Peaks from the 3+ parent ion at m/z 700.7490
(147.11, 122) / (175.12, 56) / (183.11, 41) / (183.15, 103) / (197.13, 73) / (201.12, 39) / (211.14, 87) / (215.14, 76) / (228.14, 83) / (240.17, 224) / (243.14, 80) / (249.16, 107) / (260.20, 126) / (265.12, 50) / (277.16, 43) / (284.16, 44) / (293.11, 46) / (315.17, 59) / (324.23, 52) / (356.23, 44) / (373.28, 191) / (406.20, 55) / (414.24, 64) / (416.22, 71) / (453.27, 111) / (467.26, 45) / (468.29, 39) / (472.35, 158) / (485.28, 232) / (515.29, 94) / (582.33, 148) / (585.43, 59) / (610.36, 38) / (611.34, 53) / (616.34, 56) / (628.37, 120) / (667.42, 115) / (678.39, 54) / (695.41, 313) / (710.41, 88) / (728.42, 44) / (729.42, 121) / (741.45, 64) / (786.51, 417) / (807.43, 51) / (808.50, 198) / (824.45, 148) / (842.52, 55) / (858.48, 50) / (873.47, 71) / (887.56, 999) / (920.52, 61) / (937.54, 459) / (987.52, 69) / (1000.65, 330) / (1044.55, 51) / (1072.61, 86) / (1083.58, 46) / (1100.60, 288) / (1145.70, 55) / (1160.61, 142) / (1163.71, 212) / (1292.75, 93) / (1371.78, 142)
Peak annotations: 147.11 = y_1 | 183.15 = int. PI-CO | 197.13 = int. LT-H2O | 211.14 = int. PI | 215.14 = int. LT | 228.14 = b_2 | 243.14 = int. IE | 249.16 = int. YL-CO | 260.20 = y_2 | 265.12 = int. EY-CO | 277.16 = int. YL | 293.11 = int. EY | 315.17 = int. SNI | 324.23 = int. PII | 356.23 = b_3 | 373.28 = y_3 | 406.20 = int. IEY | 414.24 = int. SNIV | 416.22 = int. LTSN | 453.27 = int. EPII | 467.26 = b_4-H2O | 468.29 = int. KEPI | 472.35 = y_4 | 485.28 = b_4 | 582.33 = b_5 | 585.43 = y_5 | 667.42 = a_6 | 695.41 = b_6 | 729.42 = int. PIIEYL | 786.51 = y_7 | 808.50 = b_7 | 887.56 = y_8 | 920.52 = b_8-NH3 | 937.54 = b_8 | 1072.61 = a_9 | 1083.58 = b_9-NH3 | 1100.60 = b_9 | 1145.70 = y_10-H2O | 1163.71 = y_10 | 1292.75 = y_11
Call: LNKEPIIEYLTSNIVLLK
Conf.: confident
Alternative assignments: none close
Modifications: none | Monoisotopic mass: 2099.2242 Da | Precursor error: +0.5 ppm | Matched intensity: 73% | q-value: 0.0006 | Precursor neutral mass: 2099.225 Da

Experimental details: The material is from Enterobacter cloacae. Sample details: strain: ATCC 23355; material: cell lysate; extract: streptavidin enrichment of click-labelled proteins. The proteins had been digested by trypsin. These spectra were measured on Q Exactive Plus. Peaks come from MaxQuant's processed lists, in which most multiply charged fragments are given as 1+.